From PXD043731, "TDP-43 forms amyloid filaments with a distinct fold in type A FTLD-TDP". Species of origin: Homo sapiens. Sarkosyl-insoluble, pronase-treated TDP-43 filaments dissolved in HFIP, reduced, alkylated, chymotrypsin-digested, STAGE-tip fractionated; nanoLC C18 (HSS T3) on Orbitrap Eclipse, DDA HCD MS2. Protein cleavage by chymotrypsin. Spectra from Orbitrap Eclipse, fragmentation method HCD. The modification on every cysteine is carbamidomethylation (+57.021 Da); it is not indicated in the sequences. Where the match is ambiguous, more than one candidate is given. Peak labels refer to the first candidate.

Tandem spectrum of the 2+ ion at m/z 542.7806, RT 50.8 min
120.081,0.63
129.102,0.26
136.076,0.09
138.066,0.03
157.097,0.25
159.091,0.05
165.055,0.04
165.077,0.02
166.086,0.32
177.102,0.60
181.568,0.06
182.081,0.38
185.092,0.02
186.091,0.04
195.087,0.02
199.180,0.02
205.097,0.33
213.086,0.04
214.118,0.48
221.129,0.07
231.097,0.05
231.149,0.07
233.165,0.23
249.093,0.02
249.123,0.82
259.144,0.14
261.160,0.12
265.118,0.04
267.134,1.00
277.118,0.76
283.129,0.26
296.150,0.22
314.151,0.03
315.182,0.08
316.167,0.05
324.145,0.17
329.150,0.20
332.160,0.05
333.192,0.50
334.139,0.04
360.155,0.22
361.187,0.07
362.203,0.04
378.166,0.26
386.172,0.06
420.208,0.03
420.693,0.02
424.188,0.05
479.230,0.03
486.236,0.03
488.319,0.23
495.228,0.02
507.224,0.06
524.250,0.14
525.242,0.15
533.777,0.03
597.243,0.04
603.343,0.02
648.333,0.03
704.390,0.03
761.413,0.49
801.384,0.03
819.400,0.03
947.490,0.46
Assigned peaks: 488.319: y_4 | 603.343: y_5 | 704.390: y_6 | 761.413: y_7 | 947.490: y_8 | 324.145: b_2 | 597.243: b_5 | 420.693: b_7(2+) | 296.150: a_2 | 533.777: precursor-H2O(2+) | 159.091: immonium W
ID: HWGTDSRLL
Conf.: secure, 99%
Modifications: none
Elemental formula: C48H73N15O14
Precursor mass error: +0.5 ppm
Share of listed intensity explained: 16%
Cleavages seen: 6 of 8
Order not fixed by the main ion series: S6-R7